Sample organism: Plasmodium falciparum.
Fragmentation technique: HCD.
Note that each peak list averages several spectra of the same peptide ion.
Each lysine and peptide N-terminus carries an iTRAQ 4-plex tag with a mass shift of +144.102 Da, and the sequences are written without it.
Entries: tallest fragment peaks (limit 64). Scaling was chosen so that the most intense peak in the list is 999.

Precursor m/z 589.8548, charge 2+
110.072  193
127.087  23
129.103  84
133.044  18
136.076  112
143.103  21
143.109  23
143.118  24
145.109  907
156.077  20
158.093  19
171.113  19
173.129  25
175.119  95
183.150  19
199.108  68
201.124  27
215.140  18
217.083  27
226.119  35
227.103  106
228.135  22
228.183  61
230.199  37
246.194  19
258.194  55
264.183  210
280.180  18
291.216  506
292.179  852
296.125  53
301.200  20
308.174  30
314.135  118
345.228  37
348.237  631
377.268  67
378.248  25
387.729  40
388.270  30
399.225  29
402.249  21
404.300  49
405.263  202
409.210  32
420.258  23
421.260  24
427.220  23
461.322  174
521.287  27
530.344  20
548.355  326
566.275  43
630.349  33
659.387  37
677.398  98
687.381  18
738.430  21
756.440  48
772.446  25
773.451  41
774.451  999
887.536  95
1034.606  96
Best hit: FIPESIGK, almost certain
PTMs: only the fixed ones | Molecular formula: C50[13C]6H91N11[15N]2O14 | Theoretical neutral mass: 1177.6950 Da | Share of listed intensity explained: 79% | Source protein: Small ribosomal subunit protein eS1 (RPS3A, O97313) | Protein positions: 188-195 | Organism: Plasmodium falciparum
Labelled peaks: 143.118 = int IG-CO, 145.109 = intact tag, 171.113 = int IG, 173.129 = int SI-CO, 199.108 = int PE-CO, 201.124 = int SI, 217.083 = int ES, 227.103 = int PE, 264.183 = a_1, 291.216 = y_1, 292.179 = b_1, 296.125 = int PES-H2O, 314.135 = int PES, 348.237 = y_2, 377.268 = a_2, 387.729 = y_6++, 405.263 = b_2, 427.220 = int IPES, 461.322 = y_3, 530.344 = y_4-H2O, 548.355 = y_4, 659.387 = y_5-H2O, 677.398 = y_5, 756.440 = y_6-H2O, 774.451 = y_6, 887.536 = y_7